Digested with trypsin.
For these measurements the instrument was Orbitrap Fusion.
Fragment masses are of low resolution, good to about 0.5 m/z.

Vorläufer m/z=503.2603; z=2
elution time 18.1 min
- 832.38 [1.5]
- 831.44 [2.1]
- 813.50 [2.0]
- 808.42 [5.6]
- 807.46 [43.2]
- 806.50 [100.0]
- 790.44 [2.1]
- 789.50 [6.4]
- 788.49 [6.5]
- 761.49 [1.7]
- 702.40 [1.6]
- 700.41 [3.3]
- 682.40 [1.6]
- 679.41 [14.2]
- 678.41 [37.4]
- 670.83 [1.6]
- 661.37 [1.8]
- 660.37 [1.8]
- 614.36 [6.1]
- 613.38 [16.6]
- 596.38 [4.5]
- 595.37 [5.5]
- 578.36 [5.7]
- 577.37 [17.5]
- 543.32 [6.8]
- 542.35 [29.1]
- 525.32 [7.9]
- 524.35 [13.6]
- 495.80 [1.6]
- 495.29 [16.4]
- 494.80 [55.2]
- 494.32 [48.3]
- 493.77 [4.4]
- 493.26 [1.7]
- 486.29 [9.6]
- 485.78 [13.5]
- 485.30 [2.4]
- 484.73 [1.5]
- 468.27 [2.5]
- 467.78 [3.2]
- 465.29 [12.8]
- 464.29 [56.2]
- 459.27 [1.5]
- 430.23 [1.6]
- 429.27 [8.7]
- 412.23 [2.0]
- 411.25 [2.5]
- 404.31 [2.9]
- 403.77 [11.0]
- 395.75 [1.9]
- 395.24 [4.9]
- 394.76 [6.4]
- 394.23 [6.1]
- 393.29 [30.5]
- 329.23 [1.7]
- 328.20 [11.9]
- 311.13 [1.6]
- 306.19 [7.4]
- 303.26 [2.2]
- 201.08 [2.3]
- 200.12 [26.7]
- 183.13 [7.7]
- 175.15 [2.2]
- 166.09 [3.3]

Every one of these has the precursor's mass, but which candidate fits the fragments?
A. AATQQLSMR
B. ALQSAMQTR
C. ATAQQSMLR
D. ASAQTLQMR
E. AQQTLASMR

E fits best.

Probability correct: 0.99
Peak labels:
175.15,y1
306.19,y2
393.29,y3
464.29,y4
577.37,y5
678.41,y6
806.50,y7
403.77,y7^2
467.78,y8^2
200.12,b2
328.20,b3
429.27,b4
542.35,b5
613.38,b6
700.41,b7
831.44,b8
788.49,y7-18
183.13,b2-17
411.25,b4-18
524.35,b5-18
595.37,b6-18
813.50,b8-18
494.32,p-18^2
394.23,y3 isotope
430.23,b4 isotope
465.29,y4 isotope
543.32,b5 isotope
578.36,y5 isotope
614.36,b6 isotope
679.41,y6 isotope
807.46,y7 isotope